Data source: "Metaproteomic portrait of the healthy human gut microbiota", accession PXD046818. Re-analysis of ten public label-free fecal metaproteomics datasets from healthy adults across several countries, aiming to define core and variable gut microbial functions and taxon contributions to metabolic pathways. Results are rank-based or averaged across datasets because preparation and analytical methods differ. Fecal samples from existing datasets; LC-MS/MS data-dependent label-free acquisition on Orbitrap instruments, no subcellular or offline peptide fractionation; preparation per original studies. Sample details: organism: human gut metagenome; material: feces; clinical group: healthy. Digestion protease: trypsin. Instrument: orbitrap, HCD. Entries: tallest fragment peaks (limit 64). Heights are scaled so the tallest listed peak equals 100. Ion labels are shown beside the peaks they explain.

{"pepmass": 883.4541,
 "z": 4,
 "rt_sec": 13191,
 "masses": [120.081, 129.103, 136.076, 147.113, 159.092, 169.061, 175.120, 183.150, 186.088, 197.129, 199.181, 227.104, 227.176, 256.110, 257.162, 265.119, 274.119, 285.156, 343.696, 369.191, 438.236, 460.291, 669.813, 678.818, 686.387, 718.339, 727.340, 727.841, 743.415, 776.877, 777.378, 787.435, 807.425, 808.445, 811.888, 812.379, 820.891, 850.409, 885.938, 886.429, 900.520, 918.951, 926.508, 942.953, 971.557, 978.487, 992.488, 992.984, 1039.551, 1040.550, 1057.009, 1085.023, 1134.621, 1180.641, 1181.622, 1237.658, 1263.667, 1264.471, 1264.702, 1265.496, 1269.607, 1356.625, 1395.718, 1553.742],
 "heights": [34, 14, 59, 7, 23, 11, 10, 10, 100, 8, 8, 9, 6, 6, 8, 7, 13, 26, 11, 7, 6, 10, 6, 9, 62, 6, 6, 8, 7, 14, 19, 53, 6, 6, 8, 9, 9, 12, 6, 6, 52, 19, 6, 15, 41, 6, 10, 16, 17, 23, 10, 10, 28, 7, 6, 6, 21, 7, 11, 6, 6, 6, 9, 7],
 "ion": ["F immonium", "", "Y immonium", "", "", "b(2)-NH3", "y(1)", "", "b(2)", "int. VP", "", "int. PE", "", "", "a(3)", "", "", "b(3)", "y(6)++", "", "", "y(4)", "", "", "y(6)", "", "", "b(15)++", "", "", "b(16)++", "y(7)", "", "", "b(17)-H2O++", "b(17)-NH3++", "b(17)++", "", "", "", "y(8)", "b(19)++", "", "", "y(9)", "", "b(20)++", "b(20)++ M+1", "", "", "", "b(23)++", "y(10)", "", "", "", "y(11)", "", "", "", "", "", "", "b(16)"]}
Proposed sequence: ANVPGGASFKDHDTGVSPVFAGGVEYAITPEIATR
Chance of being right: 0.90
Other possibilities: none
Modifications: none
Precursor error: +11.2 ppm
Explained intensity: 66%
Bonds covered: 16 of 34
Neutral mass: 3529.787 Da
Order taken from the database: A1-N2, P4-G15, P18-V19, A21-G23, P30-E31, I32-T34